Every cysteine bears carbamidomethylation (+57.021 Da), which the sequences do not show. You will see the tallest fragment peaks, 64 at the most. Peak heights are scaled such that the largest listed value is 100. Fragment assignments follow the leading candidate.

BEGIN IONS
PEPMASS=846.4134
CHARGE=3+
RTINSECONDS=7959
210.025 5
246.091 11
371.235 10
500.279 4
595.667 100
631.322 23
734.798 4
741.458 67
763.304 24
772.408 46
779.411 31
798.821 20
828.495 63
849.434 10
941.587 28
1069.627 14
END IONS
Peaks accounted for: 741.458: y7, 371.235: y7^2, 828.495: y8, 941.587: y9, 1069.627: y11, 246.091: b2, 734.798: b13^2, 763.304: b14^2, 798.821: b15^2
Sequence: MNVDLHCHSTASDGALSPSVLVAR, probability 90%
PTMs: only the fixed ones
Theoretical neutral mass: 2536.2162 Da
Error: +0.8 ppm
Matched intensity: 53%
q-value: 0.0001
Source protein: TrpH family protein (PP_4500, Q88EG4)
Position in protein: 1-24
Protein's organism: Pseudomonas putida

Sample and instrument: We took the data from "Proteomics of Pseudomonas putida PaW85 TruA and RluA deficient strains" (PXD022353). This sample is of Pseudomonas putida KT2440 origin. Sample conditions: strain: PaW85 (KT2440 isogenic); material: whole cells; genotype: rluA deletion; medium: M9 glucose + casamino acids; time: mid-log phase. Digested with trypsin. Tandem mass spectra were obtained on LTQ Orbitrap XL.